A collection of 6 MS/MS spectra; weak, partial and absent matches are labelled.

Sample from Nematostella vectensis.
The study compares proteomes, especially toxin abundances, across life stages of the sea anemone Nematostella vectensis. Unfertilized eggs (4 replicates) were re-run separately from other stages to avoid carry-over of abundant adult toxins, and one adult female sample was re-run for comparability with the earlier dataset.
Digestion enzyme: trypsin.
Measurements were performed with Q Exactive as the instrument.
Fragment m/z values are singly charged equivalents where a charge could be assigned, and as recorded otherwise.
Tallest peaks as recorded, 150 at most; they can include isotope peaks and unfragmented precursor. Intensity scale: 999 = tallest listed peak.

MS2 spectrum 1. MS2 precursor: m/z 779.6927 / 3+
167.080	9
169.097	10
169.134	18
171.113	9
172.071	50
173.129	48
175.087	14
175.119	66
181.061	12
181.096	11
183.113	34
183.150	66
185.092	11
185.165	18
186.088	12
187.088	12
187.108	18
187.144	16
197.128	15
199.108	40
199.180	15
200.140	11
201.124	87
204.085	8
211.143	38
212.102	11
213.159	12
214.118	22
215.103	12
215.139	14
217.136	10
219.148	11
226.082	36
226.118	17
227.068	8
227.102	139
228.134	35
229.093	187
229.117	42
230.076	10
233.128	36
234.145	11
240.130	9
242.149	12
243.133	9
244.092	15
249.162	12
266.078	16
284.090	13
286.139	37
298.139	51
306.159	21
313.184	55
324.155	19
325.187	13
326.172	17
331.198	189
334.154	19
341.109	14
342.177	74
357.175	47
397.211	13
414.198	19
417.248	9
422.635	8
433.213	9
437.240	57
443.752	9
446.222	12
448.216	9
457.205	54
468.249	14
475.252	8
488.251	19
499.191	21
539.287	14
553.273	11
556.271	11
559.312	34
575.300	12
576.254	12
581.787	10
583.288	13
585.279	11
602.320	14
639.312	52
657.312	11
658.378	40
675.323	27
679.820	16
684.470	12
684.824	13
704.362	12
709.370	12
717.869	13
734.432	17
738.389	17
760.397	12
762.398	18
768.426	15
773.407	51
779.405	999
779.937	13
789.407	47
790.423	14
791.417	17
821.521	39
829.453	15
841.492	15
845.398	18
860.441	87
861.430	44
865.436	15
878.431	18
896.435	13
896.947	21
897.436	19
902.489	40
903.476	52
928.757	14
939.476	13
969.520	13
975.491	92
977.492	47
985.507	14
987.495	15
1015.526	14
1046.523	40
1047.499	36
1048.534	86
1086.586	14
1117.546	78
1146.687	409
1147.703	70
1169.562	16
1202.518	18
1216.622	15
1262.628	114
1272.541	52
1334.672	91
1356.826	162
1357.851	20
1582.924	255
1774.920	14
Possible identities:
* ENDWGFSHFVAWSDVLDPSK at M+1 (prob. 99%)
Mods: none; Chemical formula: C108H146N26O33; Bond coverage: 12 of 19; Species: Nematostella vectensis; Neutral mass: 2336.056 Da (M+1 peak)
Peaks accounted for:
- 331.198: y3
- 860.441: y8
- 1117.546: y10
- 313.184: y3-H2O
- 1272.541: b11-H2O
- 773.407: y7
- 1046.523: y9
- 658.378: y6
- 226.082: b2-H2O
- 559.312: y5
- 1216.622: y11
- 244.092: b2
- 341.109: b3-H2O
- 896.435: y16(2+)
- 446.222: y4
- 215.103: y4-NH3(2+)
- 234.145: y2
- 227.068: b2-NH3

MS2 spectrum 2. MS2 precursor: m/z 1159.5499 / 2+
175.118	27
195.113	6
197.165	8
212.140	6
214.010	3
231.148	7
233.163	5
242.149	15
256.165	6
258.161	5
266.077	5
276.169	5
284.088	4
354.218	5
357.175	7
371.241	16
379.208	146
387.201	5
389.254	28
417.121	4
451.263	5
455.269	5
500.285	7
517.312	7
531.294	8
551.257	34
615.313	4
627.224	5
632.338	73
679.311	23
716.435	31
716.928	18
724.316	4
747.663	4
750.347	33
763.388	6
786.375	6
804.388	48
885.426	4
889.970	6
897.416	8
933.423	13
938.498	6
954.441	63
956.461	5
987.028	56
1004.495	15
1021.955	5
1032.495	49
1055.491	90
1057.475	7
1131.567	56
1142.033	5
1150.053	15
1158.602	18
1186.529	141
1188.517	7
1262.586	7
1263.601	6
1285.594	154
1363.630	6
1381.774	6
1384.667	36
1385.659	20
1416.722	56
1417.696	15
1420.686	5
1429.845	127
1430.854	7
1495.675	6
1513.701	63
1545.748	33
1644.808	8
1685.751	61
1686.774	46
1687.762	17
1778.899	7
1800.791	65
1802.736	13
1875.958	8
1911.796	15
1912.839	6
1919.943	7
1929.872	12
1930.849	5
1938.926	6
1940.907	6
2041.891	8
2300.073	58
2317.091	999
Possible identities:
* KFLQDGDEVVMTGFAQGDGFR at M+1 (prob. 99%)
Mods: none; Chemical formula: C102H153N27O33S; Bond coverage: 16 of 20; Species: Nematostella vectensis; Neutral mass: 2317.085 Da (M+1 peak)
Peaks accounted for:
- 2317.091: precursor
- 1285.594: y12
- 379.208: y3
- 1186.529: y11
- 1055.491: y10
- 632.338: b5
- 1800.791: y17
- 954.441: y9
- 1513.701: y14
- 1685.751: y16
- 1131.567: b10
- 1032.495: b9
- 804.388: b7
- 1384.667: y13
- 551.257: y5
- 750.347: y7
- 389.254: b3
- 175.118: y1
- 679.311: y6
- 1385.659: y13 iso1
- 371.241: b3-H2O
- 242.149: internal-LQ
- 1004.495: a9
- 1911.796: y18-NH3
- 1150.053: precursor-H2O(2+)
- 933.423: b8
- 897.416: y8
- 517.312: b4
- 357.175: internal-LQD
- 500.285: b4-NH3
- 786.375: b7-H2O
- 276.169: b2
- 1420.686: b13
- 258.161: b2-H2O
- 615.313: b5-NH3
- 417.121: internal-DGDE

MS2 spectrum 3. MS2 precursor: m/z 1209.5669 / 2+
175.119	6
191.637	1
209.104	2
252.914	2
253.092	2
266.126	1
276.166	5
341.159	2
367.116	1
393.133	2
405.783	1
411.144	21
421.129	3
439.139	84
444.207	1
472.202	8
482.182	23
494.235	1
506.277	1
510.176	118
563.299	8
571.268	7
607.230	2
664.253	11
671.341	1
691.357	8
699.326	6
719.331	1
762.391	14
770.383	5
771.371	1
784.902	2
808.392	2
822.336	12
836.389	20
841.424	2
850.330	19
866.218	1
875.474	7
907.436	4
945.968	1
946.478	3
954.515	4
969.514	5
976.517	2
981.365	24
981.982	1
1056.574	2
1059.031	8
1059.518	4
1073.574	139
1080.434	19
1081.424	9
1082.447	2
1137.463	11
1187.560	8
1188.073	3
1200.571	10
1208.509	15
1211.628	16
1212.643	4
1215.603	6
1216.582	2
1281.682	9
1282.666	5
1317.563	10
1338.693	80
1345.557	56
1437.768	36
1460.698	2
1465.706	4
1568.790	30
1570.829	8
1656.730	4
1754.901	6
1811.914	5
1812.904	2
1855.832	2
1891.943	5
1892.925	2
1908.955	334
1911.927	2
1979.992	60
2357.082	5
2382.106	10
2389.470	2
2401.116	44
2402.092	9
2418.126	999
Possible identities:
* C[+39.9949]GTHAPGWMVGAHPTLAQGMVTR (prob. 35%)
* something unlisted (prob. 65%)
Neutral mass: 2417.119 Da
Peaks accounted for:
- 2418.126: precursor
- 1908.955: y18
- 1073.574: y10
- 510.176: b5
- 439.139: b4
- 1338.693: y13
- 1979.992: y19
- 1345.557: b13
- 1437.768: y14
- 1568.790: y15
- 981.365: b9
- 482.182: a5
- 411.144: a4
- 1080.434: b10
- 850.330: b8
- 762.391: y7
- 822.336: a8
- 664.253: b7
- 1137.463: b11
- 1317.563: a13
- 1200.571: precursor-H2O(2+)
- 1281.682: y12
- 563.299: y5
- 1059.031: y20(2+)
- 691.357: y6
- 472.202: internal-PGWM
- 571.268: internal-PGWMV
- 875.474: y8
- 175.119: y1
- 1891.943: y18-NH3
- 276.166: y2
- 1811.914: y17
- 1656.730: b16
- 421.129: b4-H2O
- 946.478: y18-NH3(2+)
- 976.517: y9
- 1812.904: y17 iso1
- 1855.832: b18
- 341.159: internal-PGW
- 784.902: y15(2+)
- 607.230: b6
- 209.104: internal-HA
- 945.968: y18-H2O(2+)
- 981.982: y19-NH3(2+)
- 266.126: internal-GAH
- 506.277: y4

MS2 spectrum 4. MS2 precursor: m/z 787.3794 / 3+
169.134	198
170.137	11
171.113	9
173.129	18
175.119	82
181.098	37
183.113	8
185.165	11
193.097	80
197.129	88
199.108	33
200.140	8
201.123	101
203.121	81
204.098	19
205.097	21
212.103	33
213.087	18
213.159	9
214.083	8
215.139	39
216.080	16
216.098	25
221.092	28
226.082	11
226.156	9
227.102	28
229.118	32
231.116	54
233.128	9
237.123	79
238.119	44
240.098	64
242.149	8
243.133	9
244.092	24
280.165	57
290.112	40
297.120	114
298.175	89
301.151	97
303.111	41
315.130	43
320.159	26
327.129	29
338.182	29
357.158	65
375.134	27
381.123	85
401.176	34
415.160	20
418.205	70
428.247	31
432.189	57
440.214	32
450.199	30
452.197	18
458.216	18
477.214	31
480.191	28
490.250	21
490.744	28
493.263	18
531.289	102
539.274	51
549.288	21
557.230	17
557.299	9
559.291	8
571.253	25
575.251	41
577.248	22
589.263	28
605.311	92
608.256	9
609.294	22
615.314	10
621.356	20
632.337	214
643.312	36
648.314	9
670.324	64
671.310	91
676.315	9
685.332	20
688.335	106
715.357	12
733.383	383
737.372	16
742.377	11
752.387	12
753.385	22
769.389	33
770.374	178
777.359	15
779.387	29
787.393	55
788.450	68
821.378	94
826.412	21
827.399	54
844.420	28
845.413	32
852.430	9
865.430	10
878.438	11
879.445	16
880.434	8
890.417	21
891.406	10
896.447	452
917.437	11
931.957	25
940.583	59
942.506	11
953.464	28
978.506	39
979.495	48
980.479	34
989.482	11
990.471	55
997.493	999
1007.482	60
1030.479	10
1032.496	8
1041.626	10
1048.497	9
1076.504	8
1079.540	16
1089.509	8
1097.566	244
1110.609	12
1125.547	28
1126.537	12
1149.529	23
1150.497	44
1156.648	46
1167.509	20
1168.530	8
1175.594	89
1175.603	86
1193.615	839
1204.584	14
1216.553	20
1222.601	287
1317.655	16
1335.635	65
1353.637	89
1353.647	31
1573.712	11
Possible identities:
* VMENTLVGYC[+57.0215]PVTYTTLNER (prob. 99%)
Mods: carbamidomethylation on C10; Chemical formula: C102H162N26O34S2; Precursor mass error: -1.0 ppm; Bond coverage: 13 of 19; Species: Nematostella vectensis; Neutral mass: 2359.116 Da; Specificity: one end was not made by the enzyme
Peaks accounted for:
- 997.493: y8
- 1193.615: y10
- 896.447: y7
- 733.383: y6
- 632.337: y5
- 169.134: internal-PV-CO
- 770.374: b7-NH3
- 688.335: b6
- 531.289: y4
- 201.123: internal-VT
- 671.310: b6-NH3
- 298.175: internal-PVT
- 197.129: internal-PV
- 1175.603: y10-H2O
- 381.123: internal-GYC[+57.0215]
- 175.119: y1
- 203.121: a2
- 193.097: internal-GY-CO
- 418.205: y3
- 1335.635: y11-H2O
- 357.158: internal-C[+57.0215]PV
- 670.324: b6-H2O
- 1007.482: b9
- 280.165: internal-PVT-H2O
- 990.471: b9-NH3
- 827.399: b8-NH3
- 231.116: b2
- 979.495: y8-H2O
- 1150.497: b10-NH3
- 575.251: b5
- 215.139: internal-TL
- 401.176: y3-NH3
- 980.479: y8-NH3
- 769.389: b7-H2O
- 440.214: y7-NH3(2+)
- 1353.647: y11
- 428.247: internal-NTLV
- 490.744: y8-NH3(2+)
- 221.092: internal-GY
- 480.191: internal-VGYC[+57.0215]
- 844.420: b8
- 375.134: internal-MEN
- 320.159: internal-VGY
- 216.098: internal-NT
- 244.092: internal-EN
- 490.250: y8-H2O(2+)
- 826.412: b8-H2O
- 1167.509: b10
- 173.129: internal-VT-CO
- 1079.540: y9-NH3
- 878.438: y7-H2O
- 989.482: b9-H2O
- 185.165: internal-LV-CO
- 170.137: internal-PV-CO iso1
- 226.082: internal-EN-H2O
- 615.314: y5-NH3
- 213.159: internal-LV
- 183.113: internal-VT-H2O

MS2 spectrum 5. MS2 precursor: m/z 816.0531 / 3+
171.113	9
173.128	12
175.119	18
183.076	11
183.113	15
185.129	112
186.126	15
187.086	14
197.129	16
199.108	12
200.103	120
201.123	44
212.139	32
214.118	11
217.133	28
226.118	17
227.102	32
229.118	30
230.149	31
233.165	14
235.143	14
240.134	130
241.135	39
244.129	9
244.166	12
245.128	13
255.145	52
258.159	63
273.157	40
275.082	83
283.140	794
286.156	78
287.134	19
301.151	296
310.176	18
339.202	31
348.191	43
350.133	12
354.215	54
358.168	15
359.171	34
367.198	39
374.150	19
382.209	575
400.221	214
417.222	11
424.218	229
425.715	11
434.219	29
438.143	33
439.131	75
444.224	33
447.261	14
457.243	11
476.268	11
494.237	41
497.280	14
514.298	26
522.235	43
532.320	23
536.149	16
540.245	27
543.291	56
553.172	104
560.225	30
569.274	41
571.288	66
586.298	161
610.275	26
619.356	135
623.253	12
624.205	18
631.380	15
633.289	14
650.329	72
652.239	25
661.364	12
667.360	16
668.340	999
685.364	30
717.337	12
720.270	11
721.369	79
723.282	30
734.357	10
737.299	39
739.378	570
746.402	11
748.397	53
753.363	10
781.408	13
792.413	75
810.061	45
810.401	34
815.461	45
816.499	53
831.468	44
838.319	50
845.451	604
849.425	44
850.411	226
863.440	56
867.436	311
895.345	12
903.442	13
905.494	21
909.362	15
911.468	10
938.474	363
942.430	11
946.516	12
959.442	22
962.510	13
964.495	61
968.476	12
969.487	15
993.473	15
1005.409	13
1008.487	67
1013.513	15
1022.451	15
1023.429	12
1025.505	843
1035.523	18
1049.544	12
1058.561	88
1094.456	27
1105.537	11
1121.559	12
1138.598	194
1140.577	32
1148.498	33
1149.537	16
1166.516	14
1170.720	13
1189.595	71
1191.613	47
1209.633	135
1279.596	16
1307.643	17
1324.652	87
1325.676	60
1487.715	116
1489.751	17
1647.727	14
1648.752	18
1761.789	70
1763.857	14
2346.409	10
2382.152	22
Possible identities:
* [+43.0058]-VGTVWVNC[+57.0215]YDALSAQAPFGGYK (prob. 90%)
Mods: carbamylation on the N-terminus and carbamidomethylation on C8; Chemical formula: C111H160N28O33S; Precursor mass error: -2.0 ppm; Bond coverage: 18 of 21; Species: Nematostella vectensis; Neutral mass: 2445.137 Da
Peaks accounted for:
- 668.340: y6
- 1025.505: y10
- 283.140: b3-H2O
- 382.209: b4-H2O
- 739.378: y7
- 938.474: y9
- 867.436: y8
- 301.151: b3
- 424.218: y4
- 850.411: y8-NH3
- 400.221: b4
- 1138.598: y11
- 586.298: b5
- 1209.633: y12
- 200.103: b2
- 1487.715: y14
- 185.129: internal-AL
- 553.172: internal-NC[+57.0215]YD
- 1324.652: y13
- 275.082: internal-NC[+57.0215]
- 286.156: internal-VW
- 439.131: internal-C[+57.0215]YD
- 1761.789: y16
- 1008.487: y10-NH3
- 571.288: y5
- 258.159: internal-VW-CO
- 1191.613: y12-H2O
- 201.123: internal-TV
- 522.235: internal-PFGGY
- 273.157: a3
- 367.198: y3
- 359.171: internal-PFGG
- 438.143: internal-NC[+57.0215]Y
- 444.224: internal-GTVW
- 560.225: internal-WVNC[+57.0215]
- 685.364: b6
- 434.219: y8(2+)
- 217.133: internal-PF-CO
- 959.442: b8
- 287.134: internal-SAQ
- 374.150: internal-VNC[+57.0215]
- 310.176: y2
- 667.360: b6-H2O
- 183.113: internal-TV-H2O
- 186.126: internal-VN-CO
- 245.128: internal-PF
- 350.133: internal-YDA
- 173.128: internal-TV-CO
- 1121.559: y11-NH3
- 214.118: internal-VN

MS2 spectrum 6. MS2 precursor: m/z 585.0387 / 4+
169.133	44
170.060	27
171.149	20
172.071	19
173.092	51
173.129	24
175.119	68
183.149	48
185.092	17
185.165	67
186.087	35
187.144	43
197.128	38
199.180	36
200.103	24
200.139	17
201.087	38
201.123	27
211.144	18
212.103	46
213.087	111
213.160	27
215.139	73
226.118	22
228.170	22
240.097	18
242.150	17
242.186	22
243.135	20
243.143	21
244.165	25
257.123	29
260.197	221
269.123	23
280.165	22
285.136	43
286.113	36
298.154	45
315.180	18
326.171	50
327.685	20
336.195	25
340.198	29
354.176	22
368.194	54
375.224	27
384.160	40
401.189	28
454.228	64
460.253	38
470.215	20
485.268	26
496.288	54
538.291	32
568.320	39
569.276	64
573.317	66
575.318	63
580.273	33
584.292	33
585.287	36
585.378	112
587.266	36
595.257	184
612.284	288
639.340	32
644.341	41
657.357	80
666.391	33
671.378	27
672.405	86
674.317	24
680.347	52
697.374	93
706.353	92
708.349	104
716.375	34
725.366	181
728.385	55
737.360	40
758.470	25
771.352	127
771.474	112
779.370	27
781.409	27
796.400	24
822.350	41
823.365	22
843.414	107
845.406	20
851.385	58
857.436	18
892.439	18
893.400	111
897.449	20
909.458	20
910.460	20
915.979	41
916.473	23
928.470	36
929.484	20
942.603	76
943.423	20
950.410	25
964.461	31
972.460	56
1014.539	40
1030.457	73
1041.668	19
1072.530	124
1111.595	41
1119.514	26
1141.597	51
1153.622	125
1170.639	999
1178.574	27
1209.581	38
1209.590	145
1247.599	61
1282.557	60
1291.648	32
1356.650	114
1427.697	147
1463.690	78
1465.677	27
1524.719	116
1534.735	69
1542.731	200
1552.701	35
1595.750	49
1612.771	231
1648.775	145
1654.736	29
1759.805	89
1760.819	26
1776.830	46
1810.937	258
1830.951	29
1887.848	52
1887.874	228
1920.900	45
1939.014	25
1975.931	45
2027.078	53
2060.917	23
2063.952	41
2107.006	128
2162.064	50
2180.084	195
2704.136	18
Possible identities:
* [+43.0058]-NSRPNIANAFHYQDKYDLK (prob. 85%)
* something unlisted (prob. 15%)
Mods: carbamylation on the N-terminus; Chemical formula: C103H153N31O32; Precursor mass error: -1.8 ppm; Bond coverage: 13 of 18; Species: Nematostella vectensis; Neutral mass: 2336.126 Da
Peaks accounted for:
- 612.284: b5
- 1612.771: y13
- 260.197: y2
- 2180.084: y18
- 595.257: b5-NH3
- 725.366: b6
- 1427.697: y11
- 1209.590: y9
- 1072.530: y8
- 1524.719: y12-NH3
- 1356.650: y10
- 708.349: b6-NH3
- 697.374: a6
- 1247.599: b11-H2O
- 2162.064: y18-H2O
- 1595.750: y13-NH3
- 384.160: b3-NH3
- 584.292: a5
- 538.291: y4
- 964.461: b9-NH3
- 1654.736: b14-NH3
- 257.123: internal-ANA
- 401.189: b3
- 375.224: y3
- 781.409: y6
- 796.400: b7
- 2060.917: b17-NH3
- 242.186: y2-H2O
- 470.215: internal-NAFH
- 892.439: b8-H2O